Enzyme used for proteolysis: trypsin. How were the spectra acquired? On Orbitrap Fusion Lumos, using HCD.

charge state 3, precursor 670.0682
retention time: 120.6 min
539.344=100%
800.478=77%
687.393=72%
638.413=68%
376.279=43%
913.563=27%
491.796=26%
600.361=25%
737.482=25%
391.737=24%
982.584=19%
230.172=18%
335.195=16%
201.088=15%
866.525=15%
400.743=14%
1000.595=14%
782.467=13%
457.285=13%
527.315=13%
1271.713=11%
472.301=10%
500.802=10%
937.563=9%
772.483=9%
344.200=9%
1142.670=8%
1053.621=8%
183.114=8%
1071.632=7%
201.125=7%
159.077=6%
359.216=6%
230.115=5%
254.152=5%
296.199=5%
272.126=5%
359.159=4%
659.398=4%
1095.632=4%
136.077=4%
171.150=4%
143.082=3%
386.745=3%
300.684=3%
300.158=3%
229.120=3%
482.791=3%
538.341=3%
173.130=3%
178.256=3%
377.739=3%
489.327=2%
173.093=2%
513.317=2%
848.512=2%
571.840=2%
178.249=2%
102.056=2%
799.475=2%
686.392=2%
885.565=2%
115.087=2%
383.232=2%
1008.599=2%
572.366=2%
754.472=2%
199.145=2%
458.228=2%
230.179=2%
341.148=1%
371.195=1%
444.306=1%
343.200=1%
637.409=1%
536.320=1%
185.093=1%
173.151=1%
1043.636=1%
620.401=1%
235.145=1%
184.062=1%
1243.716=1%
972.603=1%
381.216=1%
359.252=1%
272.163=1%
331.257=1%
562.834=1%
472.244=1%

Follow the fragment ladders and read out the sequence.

Precursor record: m/z 670.0682 | charge 3+ | neutral mass 2007.183 Da.

y series, reading in from the C-terminus, initial value water plus a proton (19.018):
y1 376.279: +357.261 = K(+229.16)
y2 539.344: +163.065 = Y
y3 638.413: +99.069 = V
y4 737.482: +99.069 = V
y5 866.525: +129.043 = E
y6 937.563: +71.038 = A
y7 1008.599: +71.036 = A
y8 1095.632: +87.033 = S
MH+ minus the last y ion: 912.56 = residues left unassigned

Reading the b ions from the N-terminus, with a proton (1.007) as the start:
b1 359.216: +358.209 = E with the terminal +229.16
b2 472.301: +113.085 = L/I
b3 600.361: +128.060 = Q
b4 687.393: +87.032 = S
b5 800.478: +113.085 = L/I
b6 913.563: +113.085 = L/I
b7 1000.595: +87.032 = S
b8 1071.632: +71.037 = A
b9 1142.670: +71.038 = A
b10 1271.713: +129.043 = E

The peptide comes out as (tmt)-ELQSLLSAAEVVYK(tmt), calculated mass 2007.166 Da. Telling L from I takes more than these masses.

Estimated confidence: very high, 99%
Peaks accounted for:
102.056: Imm-E
115.087: AA-CO internal
136.077: Imm-Y
143.082: AA internal
159.077: SA internal
171.150: VV-CO internal
173.093: AE-CO internal
173.130: SL-CO internal
183.114: SL-H2O internal
199.145: VV internal
201.088: AE internal
201.125: SL internal
229.120: EV internal
230.115: SAA internal
230.172: tag ion
254.152: LSA-H2O internal
272.126: AAE internal
272.163: LSA internal
300.158: AEV internal
343.200: LSAA internal
359.159: SAAE internal
359.216: b1
359.252: y1-NH3
371.195: AAEV internal
376.279: y1
444.306: a2
472.301: b2
539.344: y2
572.366: a3
600.361: b3
620.401: y3-H2O
638.413: y3
659.398: a4
687.393: b4
737.482: y4
772.483: a5
782.467: b5-H2O
800.478: b5
848.512: y5-H2O
866.525: y5
885.565: a6
913.563: b6
937.563: y6
972.603: a7
982.584: b7-H2O
1000.595: b7
1008.599: y7
1043.636: a8
1053.621: b8-H2O
1071.632: b8
1095.632: y8
1142.670: b9
1243.716: a10
1271.713: b10